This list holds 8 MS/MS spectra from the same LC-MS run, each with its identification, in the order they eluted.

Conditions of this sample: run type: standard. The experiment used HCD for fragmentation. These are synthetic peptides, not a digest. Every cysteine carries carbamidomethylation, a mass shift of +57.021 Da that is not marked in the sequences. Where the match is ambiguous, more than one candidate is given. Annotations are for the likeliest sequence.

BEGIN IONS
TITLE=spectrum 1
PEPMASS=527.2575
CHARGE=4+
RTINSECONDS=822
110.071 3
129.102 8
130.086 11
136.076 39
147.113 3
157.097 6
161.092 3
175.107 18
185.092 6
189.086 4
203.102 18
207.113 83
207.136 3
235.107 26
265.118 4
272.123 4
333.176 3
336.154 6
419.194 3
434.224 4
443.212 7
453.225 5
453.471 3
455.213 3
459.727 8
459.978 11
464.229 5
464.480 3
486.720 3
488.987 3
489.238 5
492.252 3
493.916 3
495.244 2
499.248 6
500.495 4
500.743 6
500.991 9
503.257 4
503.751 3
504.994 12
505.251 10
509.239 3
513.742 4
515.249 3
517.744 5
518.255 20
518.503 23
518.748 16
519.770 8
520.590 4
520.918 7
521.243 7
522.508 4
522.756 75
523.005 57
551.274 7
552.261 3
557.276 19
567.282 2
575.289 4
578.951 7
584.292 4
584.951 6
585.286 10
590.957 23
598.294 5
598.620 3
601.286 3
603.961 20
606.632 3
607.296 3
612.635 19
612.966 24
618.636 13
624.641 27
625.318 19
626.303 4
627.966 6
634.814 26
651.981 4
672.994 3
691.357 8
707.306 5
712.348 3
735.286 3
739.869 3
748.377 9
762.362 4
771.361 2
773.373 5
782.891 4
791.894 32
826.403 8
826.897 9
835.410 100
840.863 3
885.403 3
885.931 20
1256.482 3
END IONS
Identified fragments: imm H (110.071) | y1-H2O (129.102) | y1-NH3 (130.086) | imm Y (136.076) | y1 (147.113) | internal TS-CO (161.092) | internal TT-CO (175.107) | internal TT-H2O (185.092) | internal TS (189.086) | internal TT (203.102) | a2 (207.113) | b2 (235.107) | internal YT (265.118) | y3 (333.176) | b3 (336.154) | b4-H2O (419.194) | y4 (434.224) | y9^2 (519.770) | parent-H2O^4 (522.756) | parent-NH3^4 (523.005) | y15^3 (557.276) | y10-H2O^2 (575.289) | y10^2 (584.292) | y16^3 (590.957) | y17^3 (624.641) | y11-NH3^2 (626.303) | y11^2 (634.814) | y12^2 (691.357) | b7-H2O (707.306) | y13-NH3^2 (739.869) | y13^2 (748.377) | y7 (773.373) | y14-H2O^2 (782.891) | y14^2 (791.894) | y15-H2O^2 (826.403) | y15-NH3^2 (826.897) | y15^2 (835.410) | y16^2 (885.931)
First choice: AYTTSSNLTEHKTTHTGEK
Confidence in the match: secure

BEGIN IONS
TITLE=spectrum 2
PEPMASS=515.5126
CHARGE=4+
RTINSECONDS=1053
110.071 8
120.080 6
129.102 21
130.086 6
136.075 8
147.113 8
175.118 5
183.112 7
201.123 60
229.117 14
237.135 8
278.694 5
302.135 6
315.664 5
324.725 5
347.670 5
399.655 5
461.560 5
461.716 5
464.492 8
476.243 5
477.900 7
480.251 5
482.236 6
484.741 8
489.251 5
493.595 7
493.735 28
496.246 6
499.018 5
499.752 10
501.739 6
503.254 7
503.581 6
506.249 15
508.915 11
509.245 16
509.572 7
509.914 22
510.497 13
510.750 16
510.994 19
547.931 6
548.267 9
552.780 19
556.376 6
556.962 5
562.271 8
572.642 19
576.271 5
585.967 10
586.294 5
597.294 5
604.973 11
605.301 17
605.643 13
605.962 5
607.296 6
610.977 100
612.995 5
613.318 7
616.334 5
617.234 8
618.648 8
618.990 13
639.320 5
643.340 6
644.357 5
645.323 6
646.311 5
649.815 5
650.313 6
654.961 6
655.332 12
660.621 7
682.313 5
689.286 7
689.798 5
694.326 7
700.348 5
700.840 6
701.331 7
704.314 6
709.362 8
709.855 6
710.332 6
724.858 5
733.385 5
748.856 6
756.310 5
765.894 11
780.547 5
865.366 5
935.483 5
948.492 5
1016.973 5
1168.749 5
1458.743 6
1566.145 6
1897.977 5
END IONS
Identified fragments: imm H (110.071) | y1-H2O (129.102) | y1-NH3 (130.086) | y1 (147.113) | a2 (201.123) | b2 (229.117) | y10^2 (552.780) | y16^3 (572.642) | b17^3 (605.301) | y17^3 (610.977) | y12^2 (645.323) | y13-H2O^2 (700.348) | y13-NH3^2 (700.840) | y13^2 (709.362) | y14^2 (765.894)
First choice: DLDGKIQNAPNSHSAQHVK
Confidence in the match: probable

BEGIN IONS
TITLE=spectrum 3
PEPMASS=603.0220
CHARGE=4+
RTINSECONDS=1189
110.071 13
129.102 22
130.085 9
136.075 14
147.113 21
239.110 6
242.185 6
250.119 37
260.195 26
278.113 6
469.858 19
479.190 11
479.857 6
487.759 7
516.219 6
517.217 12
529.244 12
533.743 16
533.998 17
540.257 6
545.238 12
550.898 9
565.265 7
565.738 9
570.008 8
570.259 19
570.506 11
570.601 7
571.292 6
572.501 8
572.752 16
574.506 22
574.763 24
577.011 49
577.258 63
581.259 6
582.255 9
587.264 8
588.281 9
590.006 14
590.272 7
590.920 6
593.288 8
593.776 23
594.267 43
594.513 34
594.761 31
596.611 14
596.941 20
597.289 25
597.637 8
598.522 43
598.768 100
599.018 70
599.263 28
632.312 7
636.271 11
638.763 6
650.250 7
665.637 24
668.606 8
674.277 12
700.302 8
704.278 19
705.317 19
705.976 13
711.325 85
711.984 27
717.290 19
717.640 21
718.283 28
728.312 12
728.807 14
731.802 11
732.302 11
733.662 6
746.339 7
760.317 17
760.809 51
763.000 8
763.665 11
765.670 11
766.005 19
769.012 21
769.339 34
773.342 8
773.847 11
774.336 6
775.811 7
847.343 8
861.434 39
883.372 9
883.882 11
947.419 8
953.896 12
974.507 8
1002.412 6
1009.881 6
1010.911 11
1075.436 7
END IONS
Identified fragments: imm H (110.071) | y1-H2O (129.102) | y1-NH3 (130.085) | imm Y (136.075) | y1 (147.113) | y2-H2O (242.185) | a2 (250.119) | y2 (260.195) | b2 (278.113) | b11^3 (479.190) | y8^2 (487.759) | b4 (516.219) | y17^4 (533.743) | y17^4+i (533.998) | y13^3 (570.259) | y18^4 (574.506) | parent-H2O^4 (598.522) | parent-NH3^4 (598.768) | parent-NH3^4+i (599.018) | y5 (632.312) | b15^3 (636.271) | y16^3 (665.637) | b16^3 (674.277) | y17^3 (711.325) | b17^3 (717.290) | b11^2 (718.283) | y18^3 (765.670) | y18^3+i (766.005) | y12^2 (773.342) | y12^2+i (773.847) | y7 (861.434) | y14^2 (883.372) | y15^2 (947.419) | b15^2 (953.896) | y8 (974.507) | b16-NH3^2 (1002.412) | b16^2 (1010.911) | b17^2 (1075.436)
First choice: NYHTKGYCNCHLTQENEIK
Confidence in the match: secure

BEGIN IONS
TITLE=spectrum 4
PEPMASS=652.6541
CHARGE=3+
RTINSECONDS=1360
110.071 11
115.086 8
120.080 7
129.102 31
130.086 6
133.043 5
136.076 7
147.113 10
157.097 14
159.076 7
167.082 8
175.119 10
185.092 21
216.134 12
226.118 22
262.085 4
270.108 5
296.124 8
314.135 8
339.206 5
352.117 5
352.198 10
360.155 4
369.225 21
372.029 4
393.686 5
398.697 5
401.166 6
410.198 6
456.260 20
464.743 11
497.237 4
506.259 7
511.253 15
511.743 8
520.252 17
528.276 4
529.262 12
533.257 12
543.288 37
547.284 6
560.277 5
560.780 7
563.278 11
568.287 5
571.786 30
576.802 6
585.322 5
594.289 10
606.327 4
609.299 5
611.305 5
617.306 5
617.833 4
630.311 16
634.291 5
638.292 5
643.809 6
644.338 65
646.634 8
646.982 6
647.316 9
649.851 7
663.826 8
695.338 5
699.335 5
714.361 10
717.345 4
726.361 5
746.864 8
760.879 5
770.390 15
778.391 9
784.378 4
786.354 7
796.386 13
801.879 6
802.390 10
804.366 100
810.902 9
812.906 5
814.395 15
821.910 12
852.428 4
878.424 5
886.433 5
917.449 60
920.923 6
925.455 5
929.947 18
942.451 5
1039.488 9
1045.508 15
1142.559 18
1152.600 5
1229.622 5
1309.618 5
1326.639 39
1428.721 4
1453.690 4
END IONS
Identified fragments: imm C(cam) (133.043) | a2 (157.097) | b2-H2O (167.082) | y1 (175.119) | b2 (185.092) | internal SK (216.134) | internal PQ (226.118) | internal CT (262.085) | b3-H2O (296.124) | b3 (314.135) | y3-NH3 (352.198) | y3 (369.225) | y7-H2O^2 (393.686) | b8-H2O^2 (398.697) | b4 (401.166) | y4 (456.260) | b5-H2O (511.253) | b10-NH3^2 (511.743) | b10^2 (520.252) | b5 (529.262) | y5 (543.288) | y10-NH3^2 (563.278) | b11-NH3^2 (568.287) | y10^2 (571.786) | b11^2 (576.802) | b6 (630.311) | y6 (644.338) | parent-NH3^3 (646.982) | parent-NH3^3+i (647.316) | y12^2 (663.826) | y13^2 (714.361) | y14^2 (778.391) | y7-H2O (786.354) | b8-H2O (796.386) | y7 (804.366) | y15-H2O^2 (812.906) | b8 (814.395) | y15^2 (821.910) | y16^2 (886.433) | y8 (917.449) | y17^2 (929.947) | b10 (1039.488) | y9 (1045.508) | y10 (1142.559) | b11 (1152.600) | y12-NH3 (1309.618) | y12 (1326.639)
First choice: PSESKTPSPQLCTSSPPR
Confidence in the match: secure

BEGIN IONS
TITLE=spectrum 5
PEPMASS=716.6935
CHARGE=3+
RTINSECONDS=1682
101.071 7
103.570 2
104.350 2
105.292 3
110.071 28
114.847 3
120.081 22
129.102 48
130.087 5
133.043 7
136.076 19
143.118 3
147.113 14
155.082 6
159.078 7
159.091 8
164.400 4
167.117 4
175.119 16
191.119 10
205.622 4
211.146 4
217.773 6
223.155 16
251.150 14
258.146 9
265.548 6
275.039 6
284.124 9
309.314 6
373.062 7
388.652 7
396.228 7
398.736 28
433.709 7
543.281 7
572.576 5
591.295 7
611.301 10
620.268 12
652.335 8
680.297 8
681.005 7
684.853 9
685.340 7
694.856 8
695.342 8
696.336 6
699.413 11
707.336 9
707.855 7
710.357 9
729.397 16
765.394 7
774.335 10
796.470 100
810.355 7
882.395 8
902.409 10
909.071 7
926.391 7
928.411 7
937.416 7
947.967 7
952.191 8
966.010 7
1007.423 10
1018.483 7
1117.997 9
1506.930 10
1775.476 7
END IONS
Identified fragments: imm Q (101.071) | imm F (120.081) | imm C(cam) (133.043) | y1 (175.119) | internal QGIP (396.228) | y7^2 (398.736) | b11^2 (620.268) | y6 (699.413) | y7 (796.470) | b8 (926.391)
First choice: FGTKCTACQQGIPPTQVVR
Confidence in the match: probable

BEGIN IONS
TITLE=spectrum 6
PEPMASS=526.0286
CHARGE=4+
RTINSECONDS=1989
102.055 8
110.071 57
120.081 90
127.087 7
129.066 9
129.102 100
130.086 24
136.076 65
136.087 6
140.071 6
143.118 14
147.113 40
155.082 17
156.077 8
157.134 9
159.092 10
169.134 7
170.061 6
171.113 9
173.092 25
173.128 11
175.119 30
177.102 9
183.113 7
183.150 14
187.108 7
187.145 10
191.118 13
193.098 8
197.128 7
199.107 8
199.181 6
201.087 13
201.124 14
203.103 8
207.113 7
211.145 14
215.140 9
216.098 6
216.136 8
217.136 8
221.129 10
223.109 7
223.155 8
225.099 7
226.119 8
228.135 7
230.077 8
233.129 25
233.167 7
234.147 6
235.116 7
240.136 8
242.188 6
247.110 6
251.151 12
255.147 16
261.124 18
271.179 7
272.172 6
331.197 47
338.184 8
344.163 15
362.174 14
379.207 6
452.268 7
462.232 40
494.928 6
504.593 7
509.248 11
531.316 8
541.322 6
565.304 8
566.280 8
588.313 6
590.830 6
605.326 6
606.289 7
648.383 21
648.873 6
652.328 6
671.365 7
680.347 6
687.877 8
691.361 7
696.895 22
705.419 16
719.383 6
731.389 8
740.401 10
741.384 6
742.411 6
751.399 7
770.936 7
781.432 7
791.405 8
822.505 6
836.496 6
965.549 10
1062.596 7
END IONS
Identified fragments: imm E (102.055) | imm H (110.071) | imm F (120.081) | y1-H2O (129.102) | y1-NH3 (130.086) | imm Y (136.076) | y1 (147.113) | a2 (173.092) | b2 (201.087) | y2-H2O (216.136) | y2 (234.147) | y3 (331.197) | internal HLS (338.184) | internal PYT-H2O (344.163) | internal PYT (362.174) | y5 (531.316) | internal PYTFP (606.289) | b18^3 (652.328) | y13^2 (696.895)
First choice: AEPYTFPPTSTKHLSIPSK
Confidence in the match: probable

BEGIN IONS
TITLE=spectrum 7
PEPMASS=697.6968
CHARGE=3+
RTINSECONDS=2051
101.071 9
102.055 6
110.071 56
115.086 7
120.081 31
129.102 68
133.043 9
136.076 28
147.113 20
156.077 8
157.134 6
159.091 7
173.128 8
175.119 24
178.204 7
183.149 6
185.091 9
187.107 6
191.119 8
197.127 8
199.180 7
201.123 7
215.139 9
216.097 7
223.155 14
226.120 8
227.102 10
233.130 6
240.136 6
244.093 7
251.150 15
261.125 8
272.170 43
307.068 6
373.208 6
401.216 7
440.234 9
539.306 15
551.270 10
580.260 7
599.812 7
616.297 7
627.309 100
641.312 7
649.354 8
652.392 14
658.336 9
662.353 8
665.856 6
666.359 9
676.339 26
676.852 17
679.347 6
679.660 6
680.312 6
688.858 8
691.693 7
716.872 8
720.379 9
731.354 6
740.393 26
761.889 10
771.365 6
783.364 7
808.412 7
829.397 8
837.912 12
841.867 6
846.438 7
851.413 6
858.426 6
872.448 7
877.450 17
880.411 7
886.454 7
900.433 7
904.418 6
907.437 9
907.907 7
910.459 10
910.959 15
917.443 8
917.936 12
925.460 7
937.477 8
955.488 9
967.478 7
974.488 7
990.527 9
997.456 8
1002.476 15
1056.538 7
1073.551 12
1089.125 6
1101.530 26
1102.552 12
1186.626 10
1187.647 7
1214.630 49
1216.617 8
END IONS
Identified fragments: imm E (102.055) | imm H (110.071) | y1 (175.119) | y2 (272.170) | y3 (401.216) | b11^2 (551.270) | y5 (627.309) | b13^2 (676.339) | parent-H2O^3 (691.693) | y6 (740.393) | y14-NH3^2 (837.912) | y14^2 (846.438) | y7 (877.450) | b17^2 (910.459) | b17^2+i (910.959) | a10 (974.488) | y8 (990.527) | b10 (1002.476) | a11 (1073.551) | b11 (1101.530) | b12 (1214.630)
First choice: ASLAGNRNSMVIHIPEEPR
Confidence in the match: secure

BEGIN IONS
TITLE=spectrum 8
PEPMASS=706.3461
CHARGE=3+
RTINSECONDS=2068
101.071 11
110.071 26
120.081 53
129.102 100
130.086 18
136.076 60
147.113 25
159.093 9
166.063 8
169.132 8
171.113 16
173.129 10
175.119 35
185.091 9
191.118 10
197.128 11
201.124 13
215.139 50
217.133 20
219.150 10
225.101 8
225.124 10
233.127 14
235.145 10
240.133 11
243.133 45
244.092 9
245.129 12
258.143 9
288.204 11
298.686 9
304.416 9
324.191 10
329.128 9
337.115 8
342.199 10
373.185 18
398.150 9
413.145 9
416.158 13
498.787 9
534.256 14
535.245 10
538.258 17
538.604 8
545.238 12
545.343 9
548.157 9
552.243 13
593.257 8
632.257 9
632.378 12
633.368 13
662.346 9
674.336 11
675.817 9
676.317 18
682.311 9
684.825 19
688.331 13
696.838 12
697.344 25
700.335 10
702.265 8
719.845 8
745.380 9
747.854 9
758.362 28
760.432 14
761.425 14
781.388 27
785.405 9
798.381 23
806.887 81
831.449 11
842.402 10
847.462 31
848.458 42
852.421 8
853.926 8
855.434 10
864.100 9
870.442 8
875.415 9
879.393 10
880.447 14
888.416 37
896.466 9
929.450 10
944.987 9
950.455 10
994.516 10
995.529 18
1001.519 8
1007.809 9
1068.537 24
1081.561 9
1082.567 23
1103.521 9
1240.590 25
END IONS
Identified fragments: imm Q (101.071) | imm F (120.081) | y1-H2O (129.102) | y1-NH3 (130.086) | imm Y (136.076) | y1 (147.113) | a2 (215.139) | b2-H2O (225.124) | b2 (243.133) | b3-H2O (324.191) | b3 (342.199) | internal PFQ (373.185) | internal PFQGD (545.238) | y5 (552.243) | y13-H2O^2 (675.817) | y13-NH3^2 (676.317) | y13^2 (684.825) | parent-H2O^3 (700.335) | y14^2 (758.362) | y7 (781.388) | y15-NH3^2 (798.381) | y15^2 (806.887) | y8 (880.447) | y16^2 (888.416) | y17-NH3^2 (929.450) | y10 (1068.537) | y12 (1240.590)
First choice: EIVYPFQGDSTVTKSCASK
Confidence in the match: secure